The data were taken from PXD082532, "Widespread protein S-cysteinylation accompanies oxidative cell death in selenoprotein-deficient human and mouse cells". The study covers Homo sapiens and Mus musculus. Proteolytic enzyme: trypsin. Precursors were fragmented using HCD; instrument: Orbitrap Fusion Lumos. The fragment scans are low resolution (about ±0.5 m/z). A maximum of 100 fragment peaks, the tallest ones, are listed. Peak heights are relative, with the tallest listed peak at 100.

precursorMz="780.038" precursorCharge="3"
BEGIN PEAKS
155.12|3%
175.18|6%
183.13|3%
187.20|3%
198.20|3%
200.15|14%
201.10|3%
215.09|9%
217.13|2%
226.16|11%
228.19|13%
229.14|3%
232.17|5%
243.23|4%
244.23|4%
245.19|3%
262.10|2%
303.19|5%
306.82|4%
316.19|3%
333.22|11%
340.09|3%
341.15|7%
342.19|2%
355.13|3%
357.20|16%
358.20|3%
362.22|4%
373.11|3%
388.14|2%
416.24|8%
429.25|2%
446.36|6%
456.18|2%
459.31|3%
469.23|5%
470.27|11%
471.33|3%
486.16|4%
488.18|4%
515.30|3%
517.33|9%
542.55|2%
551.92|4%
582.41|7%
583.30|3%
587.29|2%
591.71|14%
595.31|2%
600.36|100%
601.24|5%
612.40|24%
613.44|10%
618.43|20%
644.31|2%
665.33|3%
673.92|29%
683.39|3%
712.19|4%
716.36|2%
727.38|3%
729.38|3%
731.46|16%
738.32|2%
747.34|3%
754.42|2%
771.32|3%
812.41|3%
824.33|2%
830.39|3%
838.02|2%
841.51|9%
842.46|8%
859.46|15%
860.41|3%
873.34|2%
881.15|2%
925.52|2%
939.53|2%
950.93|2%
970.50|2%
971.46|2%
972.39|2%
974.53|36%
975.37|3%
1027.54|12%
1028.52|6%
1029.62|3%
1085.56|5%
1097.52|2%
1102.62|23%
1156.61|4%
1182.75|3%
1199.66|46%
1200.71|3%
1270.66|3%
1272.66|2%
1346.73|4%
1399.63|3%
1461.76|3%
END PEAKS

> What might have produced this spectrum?
NIELIC(nem)QENEGENDPVLQR (99%)

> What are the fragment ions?
175.18 = y1; 200.15 = a2; 228.19 = b2; 303.19 = y2; 357.20 = b3; 358.20 = b3 isotope; 416.24 = y3; 470.27 = b4; 471.33 = b4 isotope; 515.30 = y4; 591.71 = b9 2+; 612.40 = y5; 613.44 = y5 isotope; 727.38 = y6; 841.51 = y7; 939.53 = b7; 970.50 = y8; 1027.54 = y9; 1028.52 = y9 isotope; 1156.61 = y10; 1270.66 = y11; 1399.63 = y12

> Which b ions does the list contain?
b2, b3, b4, b7 and b9.